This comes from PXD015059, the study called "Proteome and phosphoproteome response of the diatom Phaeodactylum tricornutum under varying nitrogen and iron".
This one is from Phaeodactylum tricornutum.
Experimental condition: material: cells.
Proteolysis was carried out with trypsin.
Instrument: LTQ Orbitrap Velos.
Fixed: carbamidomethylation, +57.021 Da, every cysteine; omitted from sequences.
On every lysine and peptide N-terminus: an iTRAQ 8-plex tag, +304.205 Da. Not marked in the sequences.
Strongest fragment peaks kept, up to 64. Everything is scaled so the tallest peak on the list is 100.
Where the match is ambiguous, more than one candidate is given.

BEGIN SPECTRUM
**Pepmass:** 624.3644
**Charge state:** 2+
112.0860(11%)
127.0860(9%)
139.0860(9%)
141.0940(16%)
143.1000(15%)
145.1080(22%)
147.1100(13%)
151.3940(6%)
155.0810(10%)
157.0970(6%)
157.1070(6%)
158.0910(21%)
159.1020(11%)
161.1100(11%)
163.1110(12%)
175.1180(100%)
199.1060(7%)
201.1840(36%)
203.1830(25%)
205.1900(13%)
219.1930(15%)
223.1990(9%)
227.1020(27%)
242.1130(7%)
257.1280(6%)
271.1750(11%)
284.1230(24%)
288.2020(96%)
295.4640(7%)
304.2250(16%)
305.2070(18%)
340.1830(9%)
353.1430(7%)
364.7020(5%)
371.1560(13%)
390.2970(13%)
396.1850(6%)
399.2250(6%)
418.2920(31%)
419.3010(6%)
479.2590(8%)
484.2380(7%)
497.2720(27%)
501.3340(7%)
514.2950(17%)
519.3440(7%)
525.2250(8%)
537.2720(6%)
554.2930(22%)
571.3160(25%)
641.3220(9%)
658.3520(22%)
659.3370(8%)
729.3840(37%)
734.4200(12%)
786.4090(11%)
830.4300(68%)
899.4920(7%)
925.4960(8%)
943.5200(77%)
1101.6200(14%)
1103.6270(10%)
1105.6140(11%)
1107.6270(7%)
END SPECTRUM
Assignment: ITASGPELR - 99%
PTMs: only the fixed ones; Elemental formula: C47[13C]7H94N15[15N]O17; Calculated mass: 1246.7188 Da; Precursor error: -3.7 ppm; Intensity explained: 56%; Bonds covered: 7 of 8; Observed mass: 1246.714 Da
Annotation:
y1 +R: 175.12
y2 +L: 288.20
y4 +PE: 514.30
y5 +G: 571.32
y6 +S: 658.35
y7 +A: 729.38
y8 +T: 830.43
b1 +I: 418.29
b2 +T: 519.34
y1-H2O: 157.11
y1-NH3: 158.09
y2-NH3: 271.18
y4-NH3: 497.27
y5-NH3: 554.29
y6-NH3: 641.32
b2-H2O: 501.33
a1: 390.30
internal GP-CO: 127.09
internal GP: 155.08
internal PE-CO: 199.11
internal PE: 227.10
internal SGP: 242.11
internal GPE: 284.12
internal PEL: 340.18
internal SGPE: 371.16
R-NH3 immonium: 112.09